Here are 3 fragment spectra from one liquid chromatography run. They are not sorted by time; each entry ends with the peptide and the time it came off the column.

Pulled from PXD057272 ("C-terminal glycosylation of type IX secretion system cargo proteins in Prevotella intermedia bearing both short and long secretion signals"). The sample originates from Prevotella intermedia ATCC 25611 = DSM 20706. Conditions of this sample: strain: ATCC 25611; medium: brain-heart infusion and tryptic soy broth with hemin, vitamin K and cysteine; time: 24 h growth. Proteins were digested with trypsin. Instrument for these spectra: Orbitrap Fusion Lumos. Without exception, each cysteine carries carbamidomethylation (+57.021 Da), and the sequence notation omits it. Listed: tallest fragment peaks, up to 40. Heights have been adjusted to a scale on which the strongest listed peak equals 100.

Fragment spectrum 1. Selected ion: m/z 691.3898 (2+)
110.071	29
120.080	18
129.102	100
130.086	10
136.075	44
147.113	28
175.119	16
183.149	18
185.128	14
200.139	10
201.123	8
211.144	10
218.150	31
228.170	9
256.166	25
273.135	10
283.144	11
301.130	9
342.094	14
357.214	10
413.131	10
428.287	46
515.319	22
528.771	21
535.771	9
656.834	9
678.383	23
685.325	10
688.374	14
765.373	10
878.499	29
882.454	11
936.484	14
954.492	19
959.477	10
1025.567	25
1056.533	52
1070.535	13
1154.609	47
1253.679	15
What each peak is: y1 +K 147.113, y2 +A 218.150, y4 +PI 428.287, y5 +S 515.319, y6 +Y 678.383, y8 +SI 878.499, y9 +F 1025.567, y10 +E 1154.609, y11 +V 1253.679, b2 +KV 228.170, b3 +E 357.214, b8 954.492, y1-H2O 129.102, y1-NH3 130.086, y2-H2O 200.139, y2-NH3 201.123, b2-NH3 211.144, b8-H2O 936.484, internal IA 185.128, immonium F 120.080, immonium Y 136.075
Proposed sequence: KVEFSIYSPIAK 99%
Recorded at 36.7 min

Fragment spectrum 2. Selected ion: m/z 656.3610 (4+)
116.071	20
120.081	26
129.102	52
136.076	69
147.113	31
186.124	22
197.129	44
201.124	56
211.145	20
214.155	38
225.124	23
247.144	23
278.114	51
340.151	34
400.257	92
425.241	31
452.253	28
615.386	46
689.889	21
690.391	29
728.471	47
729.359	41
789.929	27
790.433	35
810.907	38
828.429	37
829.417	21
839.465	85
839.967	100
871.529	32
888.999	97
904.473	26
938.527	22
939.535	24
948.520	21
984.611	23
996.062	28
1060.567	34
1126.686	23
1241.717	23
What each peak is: y1 +K 147.113, y4 +PGV 400.257, y6 +SK 615.386, y7 +L 728.471, y8 +E[Methyl] 871.529, y9 +L 984.611, y11 +AA 1126.686, y12 +D 1241.717, y13^2 +H 689.889, y15^2 +EA 789.929, y16^2 +V 839.465, y17^2 +V 888.999, y18^2 +V 938.527, y1-H2O 129.102, b2-NH3 225.124, b3-NH3 340.151, b4-H2O 452.253, b6-H2O 729.359, b7-H2O 828.429, b7-NH3 829.417, b15-H2O^2 810.907, a2 214.155, internal LS 201.124, internal YN 278.114, immonium Y 136.076, y13^2 isotope 690.391, y15^2 isotope 790.433, y16^2 isotope 839.967
Proposed sequence: QLDIYNVVVEAHDAALE[Methyl]LSKPGVK 90%
Recorded at 51.8 min

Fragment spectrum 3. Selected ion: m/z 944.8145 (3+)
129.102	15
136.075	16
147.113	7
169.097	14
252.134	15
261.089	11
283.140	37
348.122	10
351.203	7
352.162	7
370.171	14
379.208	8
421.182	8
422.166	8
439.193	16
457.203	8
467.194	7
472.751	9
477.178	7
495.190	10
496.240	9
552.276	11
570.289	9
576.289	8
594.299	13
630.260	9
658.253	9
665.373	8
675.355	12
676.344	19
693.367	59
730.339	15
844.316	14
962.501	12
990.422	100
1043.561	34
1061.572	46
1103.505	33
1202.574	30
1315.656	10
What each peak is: y1 +K 147.113, y4 +YAD 496.240, y6 +SF 730.339, y7^2 +M[Oxidation] 439.193, y8 +P[Oxidation] 990.422, y9 +L 1103.505, y10 +V 1202.574, y11 +I 1315.656, b3 +QLH 379.208, b5 +SQ 594.299, b6 +V 693.367, b9 +PAT 962.501, b10 +V 1061.572, y1-H2O 129.102, b5-H2O 576.289, b6-H2O 675.355, b6-NH3 676.344, b9-H2O^2 472.751, b10-H2O 1043.561, a6 665.373, internal PA 169.097, internal P[Oxidation]M[Oxidation] 261.089, internal PAN 283.140, internal P[Oxidation]M[Oxidation]S 348.122, internal PANS 370.171, internal PANSS 457.203, internal P[Oxidation]M[Oxidation]SF 495.190, internal PANSSI 570.289, internal P[Oxidation]M[Oxidation]SFY 658.253, immonium Y 136.075
Proposed sequence: QLHSQVPATVPANSSIVLP[Oxidation]M[Oxidation]SFYADK 90%
Recorded at 43.5 min